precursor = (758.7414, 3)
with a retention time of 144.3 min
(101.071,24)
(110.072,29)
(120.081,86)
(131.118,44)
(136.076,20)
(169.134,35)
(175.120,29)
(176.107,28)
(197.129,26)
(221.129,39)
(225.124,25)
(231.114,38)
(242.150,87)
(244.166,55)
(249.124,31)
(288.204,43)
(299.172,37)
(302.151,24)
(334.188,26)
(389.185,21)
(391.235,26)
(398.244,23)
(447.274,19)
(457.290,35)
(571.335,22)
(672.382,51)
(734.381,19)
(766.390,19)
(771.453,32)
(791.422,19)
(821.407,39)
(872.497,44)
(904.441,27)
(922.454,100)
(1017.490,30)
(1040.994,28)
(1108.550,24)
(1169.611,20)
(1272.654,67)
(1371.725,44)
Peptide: FTASVGIQVVGDDLTVTNPK[Carbamidomethyl]R (0.40)
Neutral mass: 2273.202 Da
Identified fragments:
175.120  y1
457.290  y3
571.335  y4
672.382  y5
771.453  y6
872.497  y7
1272.654  y11
1371.725  y12
249.124  b2
791.422  y14-NH3^2
231.114  b2-H2O
302.151  b3-H2O
389.185  b4-H2O
221.129  a2
242.150  internal-IQ
299.172  internal-GIQ
398.244  internal-VGIQ
101.071  imm(Q)
120.081  imm(F)

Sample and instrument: Sample details: organism: Gallus gallus; fraction: high-pH fraction 7. Protein cleavage by trypsin. Mass spectrometer Q Exactive, fragmentation HCD.